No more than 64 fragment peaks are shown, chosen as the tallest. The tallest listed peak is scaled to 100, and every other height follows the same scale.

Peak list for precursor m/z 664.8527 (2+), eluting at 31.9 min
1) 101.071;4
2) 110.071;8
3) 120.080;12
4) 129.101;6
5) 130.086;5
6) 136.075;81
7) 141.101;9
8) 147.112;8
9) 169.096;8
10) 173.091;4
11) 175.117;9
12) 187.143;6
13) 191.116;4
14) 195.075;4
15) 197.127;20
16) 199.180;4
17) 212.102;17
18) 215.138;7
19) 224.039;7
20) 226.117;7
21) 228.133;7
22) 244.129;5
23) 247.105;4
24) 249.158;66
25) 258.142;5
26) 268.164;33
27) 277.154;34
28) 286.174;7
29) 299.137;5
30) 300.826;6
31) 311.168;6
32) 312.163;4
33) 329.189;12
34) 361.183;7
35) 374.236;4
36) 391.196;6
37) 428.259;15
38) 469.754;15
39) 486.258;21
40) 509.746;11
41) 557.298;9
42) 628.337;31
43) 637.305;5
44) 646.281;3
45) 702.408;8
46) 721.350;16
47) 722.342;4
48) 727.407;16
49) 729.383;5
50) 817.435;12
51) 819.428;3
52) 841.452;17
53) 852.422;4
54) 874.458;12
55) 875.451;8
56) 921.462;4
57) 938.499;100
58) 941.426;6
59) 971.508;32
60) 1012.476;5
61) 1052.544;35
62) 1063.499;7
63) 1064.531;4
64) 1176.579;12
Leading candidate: YLNPNVAEVGPR
Chance of being right: 0.99
Molecular formula: C59H93N17O18; Matched intensity: 56%; Precursor neutral mass: 1327.691 Da
Peaks accounted for:
ion	m/z
imm. Y	136.075
y1	175.117
int(NP)	212.102
int(LN)	228.133
a2	249.158
b2	277.154
int(PNV)	311.168
y3-NH3	312.163
y3	329.189
b3	391.196
y4	428.259
y9++	469.754
y5	557.298
y6	628.337
y7	727.407
y8	841.452
y9-NH3	921.462
y9	938.499
y10	1052.544

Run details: Enzymatic digestion was performed using trypsin. Spectrometer: Q Exactive HF.